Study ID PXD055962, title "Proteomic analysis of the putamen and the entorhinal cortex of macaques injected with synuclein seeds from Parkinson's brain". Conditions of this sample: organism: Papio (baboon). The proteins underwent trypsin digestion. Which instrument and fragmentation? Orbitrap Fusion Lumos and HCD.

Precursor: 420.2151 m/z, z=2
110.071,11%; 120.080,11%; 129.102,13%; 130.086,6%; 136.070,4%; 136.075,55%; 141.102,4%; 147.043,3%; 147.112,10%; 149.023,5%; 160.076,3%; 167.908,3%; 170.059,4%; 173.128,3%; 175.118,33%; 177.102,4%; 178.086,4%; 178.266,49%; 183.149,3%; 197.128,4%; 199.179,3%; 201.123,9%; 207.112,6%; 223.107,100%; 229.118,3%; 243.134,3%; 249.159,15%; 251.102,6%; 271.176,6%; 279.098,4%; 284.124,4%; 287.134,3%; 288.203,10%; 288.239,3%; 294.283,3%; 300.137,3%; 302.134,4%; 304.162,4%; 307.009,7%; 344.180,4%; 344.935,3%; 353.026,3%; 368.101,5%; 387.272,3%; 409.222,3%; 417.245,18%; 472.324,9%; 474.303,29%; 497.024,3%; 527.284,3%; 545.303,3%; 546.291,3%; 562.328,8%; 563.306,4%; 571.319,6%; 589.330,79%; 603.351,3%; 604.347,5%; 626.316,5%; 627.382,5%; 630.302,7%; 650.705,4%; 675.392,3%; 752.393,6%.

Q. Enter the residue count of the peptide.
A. Residues: 7.

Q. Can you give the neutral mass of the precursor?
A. Neutral mass: 838.416 Da; formula: (m/z − 1.00728) × 2.

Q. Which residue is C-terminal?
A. R = arginine.

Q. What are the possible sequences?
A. SYDSVIR
How sure: 0.99

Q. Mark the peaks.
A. 175.118 = y1+, 288.203 = y2+, 387.272 = y3+, 474.303 = y4+, 589.330 = y5+, 752.393 = y6+, 251.102 = b2+, 271.176 = y2-NH3+, 571.319 = y5-H2O+, 223.107 = a2+, 279.098 = internal YD, 284.124 = internal DSV-H2O, 302.134 = internal DSV, 136.075 = imm Y

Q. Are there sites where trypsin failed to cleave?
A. No missed sites.

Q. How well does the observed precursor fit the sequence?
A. The calculated m/z equals 420.2165; accordingly, the error equals -3.4 ppm.

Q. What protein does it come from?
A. Metabotropic glutamate receptor 3 (GRM3, A0A096NQX7, Papio anubis), residues 255 to 261.

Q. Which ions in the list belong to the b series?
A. b2.